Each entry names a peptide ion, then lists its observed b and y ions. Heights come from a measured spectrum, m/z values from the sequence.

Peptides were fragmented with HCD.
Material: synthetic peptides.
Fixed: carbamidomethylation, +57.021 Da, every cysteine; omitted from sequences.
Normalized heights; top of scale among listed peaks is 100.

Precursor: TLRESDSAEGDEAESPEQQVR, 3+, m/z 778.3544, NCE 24
175.119(13) y1
215.139(3) b2
274.187(8) y2
371.240(4) b3
378.704(46) y6^2+
395.190(1) b7^2+
402.246(10) y3
422.220(33) y7^2+
430.709(3) b8^2+
486.741(4) y8^2+
495.230(8) b9^2+
500.283(2) b4
522.259(4) y9^2+
523.741(4) b10^2+
530.305(9) y4
581.255(26) b11^2+
586.781(2) y10^2+
587.315(3) b5
644.294(1) y11^2+
645.776(40) b12^2+
659.347(6) y5
672.805(9) y12^2+
681.294(27) b13^2+
702.342(7) b6
737.326(8) y13^2+
745.816(18) b14^2+
756.400(100) y6
789.332(18) b15^2+
843.432(73) y7
860.411(19) b8
902.379(1) b17^2+
966.409(1) b18^2+
972.474(39) y8
989.453(22) b9
1030.438(1) b19^2+
1043.512(18) y9
1046.475(7) b10
1079.972(1) b20^2+
1161.502(11) b11
1172.554(3) y10
1287.581(1) y11
1290.544(12) b12
1344.603(3) y12
1361.582(7) b13
1473.645(1) y13
1490.624(8) b14
1577.656(6) b15

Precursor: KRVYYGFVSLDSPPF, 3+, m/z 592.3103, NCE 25
166.086(3) y1
263.139(55) y2
360.192(68) y3
447.224(4) y4
457.748(3) b7^2+
507.282(7) b8^2+
547.335(1) b4
550.798(6) b9^2+
607.340(5) b10^2+
664.854(28) b11^2+
708.370(100) b12^2+
710.398(1) b5
756.896(27) b13^2+
762.367(1) y7
767.420(1) b6
805.422(1) b14^2+
914.488(2) b7
1013.557(3) b8
1100.589(2) b9
1213.673(1) b10

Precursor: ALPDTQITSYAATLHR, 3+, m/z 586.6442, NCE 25
175.119(3) y1
185.128(14) b2
282.181(2) b3
312.178(1) y2
334.696(1) y6^2+
425.262(4) y3
510.267(4) y9^2+
526.310(7) y4
597.347(8) y5
668.384(6) y6
681.362(10) y12^2+
738.876(7) y13^2+
787.402(100) y14^2+
831.447(3) y7
918.479(4) y8
1019.527(7) y9
1132.611(1) y10

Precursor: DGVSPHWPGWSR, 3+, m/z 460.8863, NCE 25
173.056(14) b2
175.119(3) y1
262.151(2) y2
272.124(12) b3
301.656(9) y5^2+
359.156(3) b4
394.696(3) y6^2+
448.230(4) y3
463.225(100) y7^2+
505.252(8) y4
511.751(50) y8^2+
555.267(68) y9^2+
560.254(1) b10^2+
593.268(3) b6
602.305(74) y5
604.802(16) y10^2+
633.312(9) y11^2+
788.384(30) y6
925.443(6) y7
1022.495(1) y8